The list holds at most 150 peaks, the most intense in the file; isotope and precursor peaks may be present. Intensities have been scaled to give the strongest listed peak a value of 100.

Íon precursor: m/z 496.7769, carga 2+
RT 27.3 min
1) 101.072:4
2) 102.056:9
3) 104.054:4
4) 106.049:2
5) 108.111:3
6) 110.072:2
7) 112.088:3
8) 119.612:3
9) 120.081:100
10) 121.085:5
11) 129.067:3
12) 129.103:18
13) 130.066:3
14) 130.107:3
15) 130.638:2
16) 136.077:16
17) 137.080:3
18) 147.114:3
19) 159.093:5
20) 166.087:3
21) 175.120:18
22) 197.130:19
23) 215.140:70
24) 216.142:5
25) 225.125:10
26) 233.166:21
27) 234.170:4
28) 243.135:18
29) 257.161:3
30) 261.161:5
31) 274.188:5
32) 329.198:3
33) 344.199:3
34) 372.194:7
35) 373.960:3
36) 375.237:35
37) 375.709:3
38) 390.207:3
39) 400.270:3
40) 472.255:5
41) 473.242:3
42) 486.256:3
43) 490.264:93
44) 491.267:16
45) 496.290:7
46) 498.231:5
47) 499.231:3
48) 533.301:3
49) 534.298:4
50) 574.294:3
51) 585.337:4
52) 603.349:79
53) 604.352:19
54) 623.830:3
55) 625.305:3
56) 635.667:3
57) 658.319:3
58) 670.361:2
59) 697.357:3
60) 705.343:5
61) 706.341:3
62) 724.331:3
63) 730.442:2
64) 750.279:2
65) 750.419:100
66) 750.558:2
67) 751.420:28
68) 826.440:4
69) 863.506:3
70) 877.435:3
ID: ELFLDTVR (almost certain)
Precursor error: +5.4 ppm
Share of listed intensity explained: 79%
Cleavages seen: 7 of 7
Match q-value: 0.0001
From protein: asparagine synthase (glutamine-hydrolyzing) (DEACI_2460, A0A8S0WZ31)
Protein's organism: Acididesulfobacillus acetoxydans
Measured neutral mass: 991.539 Da
Order not shown by the fragments: none
Fragment assignments: 120.08 (imm(F)), 750.42 (y6), 490.26 (y4), 603.35 (y5), 215.14 (a2), 375.24 (y3), 751.42 (y6 M+1), 233.17 (internal-LF-CO), 604.35 (y5 M+1), 175.12 (y1), 243.14 (b2), 491.27 (y4 M+1), 225.13 (b2-H2O), 102.06 (a1), 372.19 (b3-H2O), 121.09 (imm(F) M+1), 216.14 (a2 M+1), 261.16 (internal-LF), 472.26 (y4-H2O), 274.19 (y2), 585.34 (y5-H2O), 234.17 (internal-LF-CO M+1), 473.24 (y4-NH3), 112.09 (imm(R-NH3)), 390.21 (b3), 375.71 (y6^2+), 257.16 (y2-NH3), 863.51 (y7)

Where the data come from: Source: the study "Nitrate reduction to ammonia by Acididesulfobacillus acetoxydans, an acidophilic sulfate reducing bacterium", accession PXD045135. The sample was taken from Acididesulfobacillus acetoxydans. Sample details: strain: DSM 29876; material: cells; medium: anoxic basal medium with glycerol and yeast extract; time: mid-exponential phase; treatment: sulfate as electron acceptor (20 mM sulfate). The protein sample was treated with trypsin for digestion. Instrument: Orbitrap Exploris 480, HCD.